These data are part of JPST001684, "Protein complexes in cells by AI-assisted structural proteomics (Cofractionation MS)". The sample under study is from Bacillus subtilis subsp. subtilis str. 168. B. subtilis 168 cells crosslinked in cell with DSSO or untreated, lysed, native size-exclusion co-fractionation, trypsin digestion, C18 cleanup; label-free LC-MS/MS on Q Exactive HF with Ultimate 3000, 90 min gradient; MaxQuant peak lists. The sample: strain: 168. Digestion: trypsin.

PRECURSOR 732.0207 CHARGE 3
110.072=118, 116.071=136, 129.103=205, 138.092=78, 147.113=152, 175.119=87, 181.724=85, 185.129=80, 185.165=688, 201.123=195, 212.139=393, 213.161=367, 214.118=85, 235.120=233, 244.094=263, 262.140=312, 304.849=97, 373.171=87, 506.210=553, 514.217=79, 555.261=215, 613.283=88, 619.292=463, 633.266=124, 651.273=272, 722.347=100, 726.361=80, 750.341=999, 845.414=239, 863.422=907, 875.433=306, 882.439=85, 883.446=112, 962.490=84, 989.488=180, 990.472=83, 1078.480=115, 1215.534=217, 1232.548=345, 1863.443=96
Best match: HPETGEVLVNENE(me)LIDEDK
ID confidence: 0.85
Runners-up: other - 0.15
Mods: methylation on E13 | Elemental formula: C93H148N24O37 | Error: -1.6 ppm | Explained intensity: 79% | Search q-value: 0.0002 | Taxon: Bacillus subtilis | Precursor neutral mass: 2193.040 Da
Peak identities:
Imm-H 110.072
y1-H2O 129.103
y1 147.113
VL-CO internal 185.165
VL internal 213.161
VN internal 214.118
b2 235.120
NE internal 244.094
y2 262.140
y3-H2O 373.171
y4 506.210
PETGE internal 514.217
PETGEV internal 613.283
y5 619.292
b6-H2O 633.266
b6 651.273
a7 722.347
b7 750.341
b8-H2O 845.414
b8 863.422
y7 875.433
b9 962.490
y8 989.488
y10-NH3 1215.534
y10 1232.548